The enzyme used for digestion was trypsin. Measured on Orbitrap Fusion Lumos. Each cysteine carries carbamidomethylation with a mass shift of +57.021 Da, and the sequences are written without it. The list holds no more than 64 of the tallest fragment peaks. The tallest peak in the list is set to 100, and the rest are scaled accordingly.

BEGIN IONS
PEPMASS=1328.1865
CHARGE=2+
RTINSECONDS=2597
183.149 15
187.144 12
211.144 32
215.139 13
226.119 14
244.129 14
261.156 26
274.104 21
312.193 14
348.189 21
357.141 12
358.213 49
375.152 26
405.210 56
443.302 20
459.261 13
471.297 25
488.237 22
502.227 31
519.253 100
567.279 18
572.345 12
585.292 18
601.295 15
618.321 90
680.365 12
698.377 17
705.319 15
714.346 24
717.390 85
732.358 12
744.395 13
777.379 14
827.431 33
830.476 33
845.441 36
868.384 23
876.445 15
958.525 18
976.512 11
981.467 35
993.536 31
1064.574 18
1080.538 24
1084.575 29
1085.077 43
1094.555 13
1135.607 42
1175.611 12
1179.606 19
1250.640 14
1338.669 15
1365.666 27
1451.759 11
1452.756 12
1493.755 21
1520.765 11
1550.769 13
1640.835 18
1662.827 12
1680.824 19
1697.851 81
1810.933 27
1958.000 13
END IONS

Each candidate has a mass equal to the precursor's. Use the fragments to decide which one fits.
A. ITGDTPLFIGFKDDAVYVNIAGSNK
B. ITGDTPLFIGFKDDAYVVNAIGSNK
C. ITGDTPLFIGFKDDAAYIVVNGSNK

Choice C, ITGDTPLFIGFKDDAAYIVVNGSNK.

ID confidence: 99%
Annotation: internal PL-CO = 183.149 | a2 = 187.144 | internal PL = 211.144 | b2 = 215.139 | y2-NH3 = 244.129 | y2 = 261.156 | internal TGD = 274.104 | internal TPL = 312.193 | y3 = 348.189 | internal PLF = 358.213 | internal TGDT = 375.152 | y4 = 405.210 | internal TPLF = 459.261 | internal PLFI = 471.297 | b5 = 488.237 | y5-NH3 = 502.227 | y5 = 519.253 | b6-H2O = 567.279 | b6 = 585.292 | y6-NH3 = 601.295 | y6 = 618.321 | b7-H2O = 680.365 | b7 = 698.377 | y7 = 717.390 | b8-H2O = 827.431 | y8 = 830.476 | b8 = 845.441 | b9 = 958.525 | y9-NH3 = 976.512 | y9 = 993.536 | y10 = 1064.574 | y20++ = 1084.575 | y20++ iso1 = 1085.077 | y11 = 1135.607 | y12 = 1250.640 | y13 = 1365.666 | y14 = 1493.755 | b14 = 1520.765 | y15 = 1640.835 | b16 = 1662.827 | y16-NH3 = 1680.824 | y16 = 1697.851 | y17 = 1810.933 | y18 = 1958.000